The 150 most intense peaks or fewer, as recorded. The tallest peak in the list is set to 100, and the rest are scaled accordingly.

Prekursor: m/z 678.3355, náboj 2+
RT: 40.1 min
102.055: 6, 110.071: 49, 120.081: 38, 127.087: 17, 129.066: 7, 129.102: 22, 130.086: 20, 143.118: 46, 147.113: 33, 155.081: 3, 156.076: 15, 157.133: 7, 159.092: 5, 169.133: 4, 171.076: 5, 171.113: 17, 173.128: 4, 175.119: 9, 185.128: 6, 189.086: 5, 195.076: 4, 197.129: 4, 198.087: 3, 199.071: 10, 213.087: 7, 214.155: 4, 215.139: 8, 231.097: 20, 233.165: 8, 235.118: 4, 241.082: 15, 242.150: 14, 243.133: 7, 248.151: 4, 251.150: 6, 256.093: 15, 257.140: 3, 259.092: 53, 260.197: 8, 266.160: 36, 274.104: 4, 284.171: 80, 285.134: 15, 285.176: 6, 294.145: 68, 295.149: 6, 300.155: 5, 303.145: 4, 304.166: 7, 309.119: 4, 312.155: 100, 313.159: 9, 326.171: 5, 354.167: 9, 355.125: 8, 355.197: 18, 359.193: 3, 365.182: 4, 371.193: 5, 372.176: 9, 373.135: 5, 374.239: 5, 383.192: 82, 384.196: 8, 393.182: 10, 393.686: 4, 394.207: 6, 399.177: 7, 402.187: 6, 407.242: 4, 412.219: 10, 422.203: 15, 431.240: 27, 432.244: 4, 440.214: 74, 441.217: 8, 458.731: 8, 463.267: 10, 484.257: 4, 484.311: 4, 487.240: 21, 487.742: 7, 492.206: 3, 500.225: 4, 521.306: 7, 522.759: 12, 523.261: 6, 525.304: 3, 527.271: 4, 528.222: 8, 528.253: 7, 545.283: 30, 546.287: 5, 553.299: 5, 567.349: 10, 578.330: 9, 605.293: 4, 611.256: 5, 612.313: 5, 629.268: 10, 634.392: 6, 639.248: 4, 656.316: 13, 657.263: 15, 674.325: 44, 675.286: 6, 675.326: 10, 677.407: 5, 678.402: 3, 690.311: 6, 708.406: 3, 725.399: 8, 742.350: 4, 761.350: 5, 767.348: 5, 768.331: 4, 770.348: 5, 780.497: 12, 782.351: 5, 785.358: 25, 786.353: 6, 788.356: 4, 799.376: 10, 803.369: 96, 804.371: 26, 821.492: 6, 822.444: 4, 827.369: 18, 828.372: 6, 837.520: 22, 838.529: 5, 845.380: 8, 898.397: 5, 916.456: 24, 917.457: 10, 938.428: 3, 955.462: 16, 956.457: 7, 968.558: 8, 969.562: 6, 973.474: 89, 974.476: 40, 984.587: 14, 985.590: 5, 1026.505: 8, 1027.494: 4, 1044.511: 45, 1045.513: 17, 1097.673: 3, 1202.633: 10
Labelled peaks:
| m/z | ion |
|---|---|
| 147.11 | y1 |
| 284.17 | y2 |
| 431.24 | y3 |
| 545.28 | y4 |
| 674.33 | y5 |
| 803.37 | y6 |
| 402.19 | y6^2 |
| 916.46 | y7 |
| 458.73 | y7^2 |
| 973.47 | y8 |
| 487.24 | y8^2 |
| 1044.51 | y9 |
| 522.76 | y9^2 |
| 199.07 | b2 |
| 312.16 | b3 |
| 383.19 | b4 |
| 440.21 | b5 |
| 553.30 | b6 |
| 129.10 | y1-18 |
| 130.09 | y1-17 |
| 266.16 | y2-18 |
| 527.27 | y4-18 |
| 528.25 | y4-17 |
| 656.32 | y5-18 |
| 785.36 | y6-18 |
| 393.18 | y6-18^2 |
| 955.46 | y8-18 |
| 1026.51 | y9-18 |
| 294.15 | b3-18 |
| 365.18 | b4-18 |
| 422.20 | b5-18 |
| 171.08 | a2 |
| 355.20 | a4 |
| 412.22 | a5 |
| 525.30 | a6 |
| 129.07 | int. AG |
| 143.12 | int. GL-28 |
| 157.13 | int. IA-28 |
| 171.11 | int. GL |
| 185.13 | int. IA |
| 215.14 | int. LE-28 |
| 231.10 | int. EE-28 |
| 241.08 | int. EE-18 |
| 242.15 | int. IAG |
| 243.13 | int. LE |
| 257.14 | int. FH-28 |
| 259.09 | int. EE |
| 285.13 | int. FH |
| 300.16 | int. GLE |
| 354.17 | int. LEE-18 |
| 355.13 | int. EEN-18 |
| 371.19 | int. AGLE |
| 372.18 | int. LEE |
| 373.14 | int. EEN |
| 399.18 | int. NFH |
| 528.22 | int. ENFH |
| 102.06 | imm E |
| 110.07 | imm H |
| 120.08 | imm F |
| 285.18 | y2 M+1 |
| 295.15 | b3-18 M+1 |
| 313.16 | b3 M+1 |
| 384.20 | b4 M+1 |
| 393.69 | y6-18^2 M+1 |
| 432.24 | y3 M+1 |
| 441.22 | b5 M+1 |
| 487.74 | y8^2 M+1 |
| 523.26 | y9^2 M+1 |
| 546.29 | y4 M+1 |
| 675.33 | y5 M+1 |
| 804.37 | y6 M+1 |
| 917.46 | y7 M+1 |
| 974.48 | y8 M+1 |
| 1045.51 | y9 M+1 |
Best candidate: [Gln->pyro-Glu]-QSIAGLEENFHK - 99%
Calculated mass: 1354.6517 Da
Precursor error: +3.5 ppm
Intensity explained: 76%
Backbone bonds with an ion: 10 of 11
Species: Homo sapiens
Precursor neutral mass: 1354.656 Da
Order not shown by the fragments: Q1-S2

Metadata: Sample origin: Homo sapiens. Fragmentation technique: HCD.